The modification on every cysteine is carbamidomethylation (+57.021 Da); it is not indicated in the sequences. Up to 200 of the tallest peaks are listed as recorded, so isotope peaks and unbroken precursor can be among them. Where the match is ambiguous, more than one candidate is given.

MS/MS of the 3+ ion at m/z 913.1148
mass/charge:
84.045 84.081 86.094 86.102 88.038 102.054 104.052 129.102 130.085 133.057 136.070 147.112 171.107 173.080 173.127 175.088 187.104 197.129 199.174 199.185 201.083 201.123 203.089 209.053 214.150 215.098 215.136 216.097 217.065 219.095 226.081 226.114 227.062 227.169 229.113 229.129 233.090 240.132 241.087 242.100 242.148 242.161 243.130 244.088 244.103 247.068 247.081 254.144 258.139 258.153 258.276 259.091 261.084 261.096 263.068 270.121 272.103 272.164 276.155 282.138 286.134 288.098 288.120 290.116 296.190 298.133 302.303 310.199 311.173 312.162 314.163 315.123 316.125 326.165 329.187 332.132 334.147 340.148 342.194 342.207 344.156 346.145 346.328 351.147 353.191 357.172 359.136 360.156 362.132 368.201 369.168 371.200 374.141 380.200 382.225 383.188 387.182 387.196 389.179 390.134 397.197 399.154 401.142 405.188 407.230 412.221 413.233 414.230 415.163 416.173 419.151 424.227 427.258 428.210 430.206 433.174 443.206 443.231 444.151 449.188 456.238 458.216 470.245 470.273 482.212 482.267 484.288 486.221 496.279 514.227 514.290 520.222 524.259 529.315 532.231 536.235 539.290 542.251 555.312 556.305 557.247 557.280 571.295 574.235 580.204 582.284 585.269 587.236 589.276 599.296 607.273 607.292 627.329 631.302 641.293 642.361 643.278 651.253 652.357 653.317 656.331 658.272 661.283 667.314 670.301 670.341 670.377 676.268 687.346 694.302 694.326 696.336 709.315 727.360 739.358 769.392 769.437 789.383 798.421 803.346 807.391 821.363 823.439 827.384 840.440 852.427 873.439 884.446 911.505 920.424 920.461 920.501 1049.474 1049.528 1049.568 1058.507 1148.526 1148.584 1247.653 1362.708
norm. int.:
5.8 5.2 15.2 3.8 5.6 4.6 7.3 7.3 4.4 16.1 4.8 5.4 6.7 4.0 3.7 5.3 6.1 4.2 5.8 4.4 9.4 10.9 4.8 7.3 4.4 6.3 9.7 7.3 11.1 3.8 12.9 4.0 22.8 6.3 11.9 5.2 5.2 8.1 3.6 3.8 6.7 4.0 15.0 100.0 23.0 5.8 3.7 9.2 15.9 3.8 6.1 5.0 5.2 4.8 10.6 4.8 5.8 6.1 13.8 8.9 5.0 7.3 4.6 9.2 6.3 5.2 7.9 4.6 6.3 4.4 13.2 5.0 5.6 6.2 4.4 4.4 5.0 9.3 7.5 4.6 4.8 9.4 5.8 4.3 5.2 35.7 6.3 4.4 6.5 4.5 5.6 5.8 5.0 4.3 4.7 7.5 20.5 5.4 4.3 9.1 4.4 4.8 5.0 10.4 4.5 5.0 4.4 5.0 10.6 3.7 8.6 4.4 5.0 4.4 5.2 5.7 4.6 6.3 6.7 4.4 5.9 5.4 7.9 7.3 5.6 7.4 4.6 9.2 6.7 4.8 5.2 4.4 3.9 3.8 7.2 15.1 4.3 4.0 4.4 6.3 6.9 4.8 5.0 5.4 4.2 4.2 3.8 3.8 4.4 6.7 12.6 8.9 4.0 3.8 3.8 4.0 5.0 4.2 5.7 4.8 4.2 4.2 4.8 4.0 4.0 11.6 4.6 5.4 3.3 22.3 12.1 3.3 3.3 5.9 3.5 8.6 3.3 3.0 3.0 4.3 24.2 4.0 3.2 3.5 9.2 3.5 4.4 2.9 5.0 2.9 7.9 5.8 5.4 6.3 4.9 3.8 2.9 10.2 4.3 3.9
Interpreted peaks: {"84.045": "imm. E-H2O", "84.081": "imm. K-NH3", "86.094": "imm. L/I", "88.038": "a1", "102.054": "imm. E", "104.052": "imm. M", "129.102": "y1-H2O", "130.085": "y1-NH3", "147.112": "y1", "216.097": "a2", "226.081": "b2-H2O", "227.062": "b2-NH3", "242.148": "internal-AVA", "244.088": "b2", "258.139": "y2-H2O", "272.103": "internal-AMS-H2O", "276.155": "y2", "290.116": "internal-AMS", "340.148": "b3-NH3", "357.172": "b3", "387.182": "y3-H2O", "405.188": "y3", "536.235": "y4", "582.284": "b5-NH3", "599.296": "b5", "607.273": "y5", "653.317": "b6-NH3", "670.341": "b6", "694.302": "y6", "769.392": "b7", "789.383": "y7-H2O", "807.391": "y7", "840.440": "b8", "920.461": "y8", "1049.528": "y9", "1148.584": "y10", "1247.653": "y11"}
Top hit: DQIIEAVAAMSVM(+15.99)DVVELISAMEEK
P(correct): 55%
Lower-ranked matches: DQIIEAVAAM(+15.99)SVMDVVELISAMEEK (45%)
The site of the modification is ambiguous.
Taxon: Escherichia coli

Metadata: The sample material stems from Escherichia coli. Sample details: extract: phosphopeptide enrichment. Digest: trypsin. The mass spectrometer used for acquisition was TripleTOF 5600.